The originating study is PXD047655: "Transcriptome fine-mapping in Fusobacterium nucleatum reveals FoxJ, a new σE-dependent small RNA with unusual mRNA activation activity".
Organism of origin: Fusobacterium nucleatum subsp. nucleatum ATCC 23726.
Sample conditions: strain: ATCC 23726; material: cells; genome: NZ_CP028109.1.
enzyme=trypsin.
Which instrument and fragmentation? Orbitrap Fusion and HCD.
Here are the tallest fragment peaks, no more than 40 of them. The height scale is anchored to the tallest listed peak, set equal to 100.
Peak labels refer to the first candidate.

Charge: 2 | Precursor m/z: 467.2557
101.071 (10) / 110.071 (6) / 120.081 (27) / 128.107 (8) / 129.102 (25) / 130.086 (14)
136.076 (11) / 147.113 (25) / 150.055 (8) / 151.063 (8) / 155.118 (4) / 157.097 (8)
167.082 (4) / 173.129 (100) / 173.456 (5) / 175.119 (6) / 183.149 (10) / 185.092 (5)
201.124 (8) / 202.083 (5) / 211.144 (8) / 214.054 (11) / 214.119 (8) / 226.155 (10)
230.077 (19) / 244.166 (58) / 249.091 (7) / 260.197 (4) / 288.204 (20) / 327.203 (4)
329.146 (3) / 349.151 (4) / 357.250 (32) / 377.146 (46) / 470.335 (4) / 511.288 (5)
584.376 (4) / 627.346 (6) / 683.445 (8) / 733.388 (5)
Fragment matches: 173.129 (a2), 244.166 (y2), 377.146 (NDF internal), 357.250 (y3), 120.081 (F immonium), 147.113 (y1), 129.102 (y1-H2O), 230.077 (ND internal), 130.086 (y1-NH3), 183.149 (IP-CO internal), 226.155 (y2-H2O), 201.124 (b2), 214.119 (VN internal), 211.144 (IP internal), 733.388 (y6), 202.083 (ND-CO internal), 329.146 (VND internal)
Candidates, best first:
* TVNDFIPK, probability 0.98
Chemical formula: C43H68N10O13; Monoisotopic mass: 932.4967 Da; Precursor error: +0.1 ppm; Share of listed intensity explained: 71%; Bonds covered: 4 of 7; Source protein: DUF4367 domain-containing protein (HMPREF0397_0605, D5RBM0); Position in protein: 30-37; Species: Fusobacterium nucleatum; Observed mass: 932.497 Da; Order not fixed by the main ion series: T1-V2, N3-F5